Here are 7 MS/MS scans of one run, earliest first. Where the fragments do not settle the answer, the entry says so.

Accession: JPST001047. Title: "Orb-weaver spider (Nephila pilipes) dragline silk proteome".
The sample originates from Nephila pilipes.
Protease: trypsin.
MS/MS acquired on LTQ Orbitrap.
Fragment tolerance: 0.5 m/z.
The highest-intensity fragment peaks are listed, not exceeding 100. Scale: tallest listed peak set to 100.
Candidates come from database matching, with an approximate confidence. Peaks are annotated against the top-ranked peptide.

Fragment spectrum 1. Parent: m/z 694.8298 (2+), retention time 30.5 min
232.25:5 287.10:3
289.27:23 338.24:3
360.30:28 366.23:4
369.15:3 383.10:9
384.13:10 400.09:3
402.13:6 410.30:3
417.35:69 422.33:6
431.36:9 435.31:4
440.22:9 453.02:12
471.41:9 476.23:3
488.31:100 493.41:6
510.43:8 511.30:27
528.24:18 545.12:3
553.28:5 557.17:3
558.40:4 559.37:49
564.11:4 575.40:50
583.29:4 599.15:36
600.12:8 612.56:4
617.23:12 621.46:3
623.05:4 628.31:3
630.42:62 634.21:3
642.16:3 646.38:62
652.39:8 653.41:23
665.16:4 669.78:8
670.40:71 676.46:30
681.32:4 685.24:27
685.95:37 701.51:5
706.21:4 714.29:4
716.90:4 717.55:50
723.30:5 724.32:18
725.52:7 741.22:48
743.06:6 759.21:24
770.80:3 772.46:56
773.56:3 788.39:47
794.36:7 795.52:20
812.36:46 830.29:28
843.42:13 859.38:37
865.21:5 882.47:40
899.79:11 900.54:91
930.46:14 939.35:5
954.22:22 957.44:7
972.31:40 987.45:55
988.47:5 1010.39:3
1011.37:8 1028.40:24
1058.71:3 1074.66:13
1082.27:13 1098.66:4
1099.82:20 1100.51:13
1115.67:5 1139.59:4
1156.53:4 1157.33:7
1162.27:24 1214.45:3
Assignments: 232.25 = y2, 289.27 = y3, 360.30 = y4, 384.13 = b5-H2O, 402.13 = b5, 417.35 = y5, 422.33 = y11++, 488.31 = y6, 528.24 = b7-H2O, 558.40 = y15++, 559.37 = y7, 617.23 = b8, 630.42 = y8, 685.95 = precursor-H2O++, 701.51 = y9, 772.46 = y10, 773.56 = y10 isotope, 830.29 = b11, 843.42 = y11, 900.54 = y12, 987.45 = y13, 988.47 = y13 isotope, 1058.71 = y14, 1098.66 = y15-NH3, 1100.51 = b15, 1115.67 = y15, 1139.59 = b16-H2O
Call: SGEGASGAAAAAAGAGGR (0.99)
Organism: Nephila pilipes | Observed mass: 1387.645 Da | Termini: one end was not made by the enzyme

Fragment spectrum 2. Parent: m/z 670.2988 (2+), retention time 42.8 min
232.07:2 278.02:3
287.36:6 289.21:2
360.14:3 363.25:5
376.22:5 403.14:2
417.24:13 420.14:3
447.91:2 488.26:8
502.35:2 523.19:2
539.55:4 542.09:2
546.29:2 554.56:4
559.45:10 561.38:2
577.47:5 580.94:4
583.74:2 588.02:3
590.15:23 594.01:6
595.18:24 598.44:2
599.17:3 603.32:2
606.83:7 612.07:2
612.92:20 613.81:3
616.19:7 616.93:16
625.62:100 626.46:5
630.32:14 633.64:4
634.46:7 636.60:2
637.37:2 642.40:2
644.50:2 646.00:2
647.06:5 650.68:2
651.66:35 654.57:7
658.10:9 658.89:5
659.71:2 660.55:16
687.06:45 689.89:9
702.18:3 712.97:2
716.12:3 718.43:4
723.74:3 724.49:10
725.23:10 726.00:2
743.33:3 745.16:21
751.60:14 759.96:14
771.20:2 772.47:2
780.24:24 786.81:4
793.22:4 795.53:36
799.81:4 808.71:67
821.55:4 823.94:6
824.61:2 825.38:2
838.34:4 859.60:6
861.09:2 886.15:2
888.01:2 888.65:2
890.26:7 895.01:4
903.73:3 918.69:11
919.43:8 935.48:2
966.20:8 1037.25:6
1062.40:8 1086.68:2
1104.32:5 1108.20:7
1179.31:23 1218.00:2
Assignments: 232.07 = y3, 278.02 = b3, 595.18 = b6, 745.16 = y10, 838.34 = b9, 890.26 = y11-H2O, 966.20 = b11, 1037.25 = b12, 1062.40 = y13, 1108.20 = b13, 1179.31 = b14
Call: GYGPGYGGEGAAAAAA (0.60)
Observed mass: 1338.583 Da

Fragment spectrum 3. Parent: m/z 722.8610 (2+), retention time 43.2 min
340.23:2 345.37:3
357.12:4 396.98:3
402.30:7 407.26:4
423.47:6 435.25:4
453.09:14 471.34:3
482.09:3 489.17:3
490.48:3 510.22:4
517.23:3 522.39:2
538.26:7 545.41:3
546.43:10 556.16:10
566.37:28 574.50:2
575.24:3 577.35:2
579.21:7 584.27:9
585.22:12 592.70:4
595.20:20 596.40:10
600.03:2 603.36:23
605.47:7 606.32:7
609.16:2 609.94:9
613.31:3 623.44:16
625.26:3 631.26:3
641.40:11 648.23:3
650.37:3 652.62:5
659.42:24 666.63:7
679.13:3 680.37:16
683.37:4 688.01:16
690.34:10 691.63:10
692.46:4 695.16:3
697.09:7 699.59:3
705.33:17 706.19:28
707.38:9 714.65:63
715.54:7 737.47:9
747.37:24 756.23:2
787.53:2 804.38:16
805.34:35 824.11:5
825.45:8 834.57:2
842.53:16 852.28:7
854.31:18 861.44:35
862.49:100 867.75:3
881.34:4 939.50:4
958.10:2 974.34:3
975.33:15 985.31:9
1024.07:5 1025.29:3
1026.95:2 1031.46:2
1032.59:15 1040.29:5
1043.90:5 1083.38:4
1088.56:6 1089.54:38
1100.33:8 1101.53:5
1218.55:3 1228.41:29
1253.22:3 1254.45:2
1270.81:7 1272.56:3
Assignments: 345.37 = y3, 357.12 = b4, 402.30 = y4, 546.43 = y6, 566.37 = b7-H2O, 584.27 = b7, 603.36 = y7, 613.31 = a8, 623.44 = b8-H2O, 641.40 = b8, 680.37 = b9-H2O, 690.34 = y8, 737.47 = b10-H2O, 747.37 = y9, 804.38 = y10, 842.53 = b11, 861.44 = y11, 1031.46 = y13, 1088.56 = y14
Call: GGLEGGLGGGSGGSGGLR (0.99)
Organism: Nephila pilipes | Observed mass: 1443.707 Da | Termini: one end was not made by the enzyme

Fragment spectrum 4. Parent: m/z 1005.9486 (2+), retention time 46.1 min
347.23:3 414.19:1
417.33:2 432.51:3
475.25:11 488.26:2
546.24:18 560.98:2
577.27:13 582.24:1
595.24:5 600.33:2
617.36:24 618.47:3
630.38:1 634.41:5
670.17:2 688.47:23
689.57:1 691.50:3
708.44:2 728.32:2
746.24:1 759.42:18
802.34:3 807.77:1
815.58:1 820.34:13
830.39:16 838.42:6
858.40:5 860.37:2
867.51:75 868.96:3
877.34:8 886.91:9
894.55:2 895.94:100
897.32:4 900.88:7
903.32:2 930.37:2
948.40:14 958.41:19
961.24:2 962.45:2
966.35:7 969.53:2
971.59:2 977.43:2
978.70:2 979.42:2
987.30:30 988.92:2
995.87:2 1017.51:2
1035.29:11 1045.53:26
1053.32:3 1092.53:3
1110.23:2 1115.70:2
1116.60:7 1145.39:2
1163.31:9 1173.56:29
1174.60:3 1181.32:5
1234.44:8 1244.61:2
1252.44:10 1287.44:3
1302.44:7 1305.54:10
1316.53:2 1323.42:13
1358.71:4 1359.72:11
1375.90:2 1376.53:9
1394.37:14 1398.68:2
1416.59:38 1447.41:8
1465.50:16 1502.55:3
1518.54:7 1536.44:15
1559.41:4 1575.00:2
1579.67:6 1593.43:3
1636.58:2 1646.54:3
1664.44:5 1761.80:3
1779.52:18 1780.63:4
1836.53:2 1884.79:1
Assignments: 577.27 = b6-H2O, 595.24 = b6, 867.51 = y21++, 886.91 = y22-H2O++, 895.94 = y22++ or b9, 977.43 = y23++, 987.30 = y13, 1244.61 = y16, 1416.59 = y18, 1579.67 = y19, 1779.52 = b22, 1780.63 = b22 isotope
Call: GYGPGYS(+27.99)GEGASGAAAAAAGAGGR (0.75); or GYGPGYSGEGAS(+27.99)GAAAAAAGAGGR (0.10)
Organism: Nephila pilipes | Observed mass: 2009.883 Da

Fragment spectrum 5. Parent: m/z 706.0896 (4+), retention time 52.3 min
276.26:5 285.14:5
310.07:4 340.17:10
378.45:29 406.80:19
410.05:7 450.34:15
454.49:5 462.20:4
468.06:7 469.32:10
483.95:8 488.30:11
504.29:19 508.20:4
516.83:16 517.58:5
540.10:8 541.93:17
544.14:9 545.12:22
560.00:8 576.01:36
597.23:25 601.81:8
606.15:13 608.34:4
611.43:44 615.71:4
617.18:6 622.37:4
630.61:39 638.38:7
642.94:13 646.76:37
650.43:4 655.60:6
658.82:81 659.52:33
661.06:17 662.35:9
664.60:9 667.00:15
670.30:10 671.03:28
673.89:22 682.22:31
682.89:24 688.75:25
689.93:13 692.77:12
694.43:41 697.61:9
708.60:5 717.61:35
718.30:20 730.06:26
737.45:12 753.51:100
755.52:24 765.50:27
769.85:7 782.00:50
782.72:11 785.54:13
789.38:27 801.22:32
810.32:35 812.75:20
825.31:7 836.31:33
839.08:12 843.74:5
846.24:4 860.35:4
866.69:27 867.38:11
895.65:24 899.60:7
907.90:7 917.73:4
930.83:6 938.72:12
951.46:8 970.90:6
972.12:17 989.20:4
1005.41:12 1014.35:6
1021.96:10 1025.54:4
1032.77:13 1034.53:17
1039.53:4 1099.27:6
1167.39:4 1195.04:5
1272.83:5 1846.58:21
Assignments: 340.17 = b4, 378.45 = y7++, 406.80 = y8++, 450.34 = b5-H2O, 468.06 = b5, 469.32 = b12++, 488.30 = y9++, 508.20 = b6-NH3, 516.83 = y10++, 576.01 = b15++, 601.81 = y12++, 611.43 = b16++, 622.37 = b7, 630.61 = y13++, 646.76 = b17++, 658.82 = y14++, 662.35 = b8-NH3, 682.22 = b18++, 694.43 = y15++, 717.61 = b19++, 730.06 = y16++, 737.45 = y7-H2O, 753.51 = b20++, 755.52 = y7, 765.50 = y17++, 782.00 = b21++, 801.22 = y18++, 810.32 = b22++, 836.31 = y19++, 867.38 = b23++, 895.65 = b24++, 1005.41 = b26++
Call: GPGQQGPGGSGGAAAAAAAAGGLGGYGP(+15.99)GQQGPR (0.75)
Observed mass: 2820.329 Da

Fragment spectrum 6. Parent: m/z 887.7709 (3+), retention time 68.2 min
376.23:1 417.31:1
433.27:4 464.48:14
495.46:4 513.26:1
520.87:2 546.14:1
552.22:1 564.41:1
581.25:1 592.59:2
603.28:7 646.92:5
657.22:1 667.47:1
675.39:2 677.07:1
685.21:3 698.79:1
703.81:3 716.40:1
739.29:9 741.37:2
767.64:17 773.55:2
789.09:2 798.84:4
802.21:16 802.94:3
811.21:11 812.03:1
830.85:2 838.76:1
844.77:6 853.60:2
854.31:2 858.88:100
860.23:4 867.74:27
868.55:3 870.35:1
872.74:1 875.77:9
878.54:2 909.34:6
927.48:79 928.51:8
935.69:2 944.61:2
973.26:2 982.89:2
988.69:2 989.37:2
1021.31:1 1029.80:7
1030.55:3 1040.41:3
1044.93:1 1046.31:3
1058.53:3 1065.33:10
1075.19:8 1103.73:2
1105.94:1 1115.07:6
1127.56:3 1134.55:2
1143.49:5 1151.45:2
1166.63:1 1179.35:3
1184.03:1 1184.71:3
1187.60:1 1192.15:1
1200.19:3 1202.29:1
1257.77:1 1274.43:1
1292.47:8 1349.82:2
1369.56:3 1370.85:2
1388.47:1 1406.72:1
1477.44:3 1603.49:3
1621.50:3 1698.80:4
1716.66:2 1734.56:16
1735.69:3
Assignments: 433.27 = y5, 464.48 = y11++, 520.87 = y12++, 603.28 = y7, 646.92 = b18++, 685.21 = y17++, 703.81 = b20++, 739.29 = b21++, 767.64 = b22++, 798.84 = y19++, 802.21 = b23-H2O++, 811.21 = b23++, 858.88 = b24-H2O++, 867.74 = b24++, 875.77 = y21-NH3++, 909.34 = y11-H2O, 927.48 = y11, 928.51 = y11 isotope, 1040.41 = y12, 1046.31 = y26++, 1058.53 = b29++, 1065.33 = b16, 1075.19 = y27++, 1115.07 = b30++, 1127.56 = y13, 1143.49 = b31++, 1179.35 = b17, 1184.71 = y14, 1292.47 = b18, 1369.56 = y17, 1477.44 = b21, 1621.50 = b23, 1734.56 = b24, 1735.69 = b24 isotope
Call: GGGGGGGIGGN(-17.03)GGGGINLGGAGSLPGGLGLGDGGK (0.45); or GGGGGGGIGGNGGGGIN(-17.03)LGGAGSLPGGLGLGDGGK (0.20)
Observed mass: 2660.291 Da

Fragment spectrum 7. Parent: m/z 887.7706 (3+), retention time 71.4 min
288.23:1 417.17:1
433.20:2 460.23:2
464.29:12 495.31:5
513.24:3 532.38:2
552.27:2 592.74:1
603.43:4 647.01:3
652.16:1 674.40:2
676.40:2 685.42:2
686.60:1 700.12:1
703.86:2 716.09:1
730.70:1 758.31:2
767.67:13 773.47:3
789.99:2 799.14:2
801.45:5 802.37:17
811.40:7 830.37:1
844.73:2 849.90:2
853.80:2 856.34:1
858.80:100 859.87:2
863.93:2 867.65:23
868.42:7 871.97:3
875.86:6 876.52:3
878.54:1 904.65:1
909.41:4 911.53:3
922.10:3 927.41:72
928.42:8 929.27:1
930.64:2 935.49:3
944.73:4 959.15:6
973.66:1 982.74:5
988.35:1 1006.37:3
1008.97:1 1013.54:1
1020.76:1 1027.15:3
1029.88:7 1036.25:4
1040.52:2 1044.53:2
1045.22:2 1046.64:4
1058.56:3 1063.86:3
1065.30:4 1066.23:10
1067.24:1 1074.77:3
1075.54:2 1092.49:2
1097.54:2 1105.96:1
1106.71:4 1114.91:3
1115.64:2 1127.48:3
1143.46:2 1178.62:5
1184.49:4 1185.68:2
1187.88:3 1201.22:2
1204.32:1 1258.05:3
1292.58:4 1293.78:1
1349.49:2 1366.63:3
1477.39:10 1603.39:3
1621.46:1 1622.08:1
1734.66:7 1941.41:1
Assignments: 464.29 = y11++, 513.24 = b8, 767.67 = b22++, 802.37 = b23-H2O++, 811.40 = b23++, 858.80 = b24-H2O++, 867.65 = b24++, 909.41 = y11-H2O, 927.41 = y11, 928.42 = y11 isotope, 944.73 = b26++, 1029.88 = b28++, 1040.52 = y12, 1046.64 = y26++, 1058.56 = b29++, 1065.30 = b16, 1066.23 = y27-H2O++ or y27-NH3++, 1114.91 = b30++, 1127.48 = y13, 1143.46 = b31++, 1184.49 = y14, 1185.68 = y14 isotope, 1258.05 = b34++, 1292.58 = b18, 1349.49 = b19, 1477.39 = b21, 1734.66 = b24
Call: GGGGGGGIGGN(-17.03)GGGGINLGGAGSLPGGLGLGDGGK (0.30); or GGGGGGGIGGNGGGGIN(-17.03)LGGAGSLPGGLGLGDGGK (0.05)
Observed mass: 2660.290 Da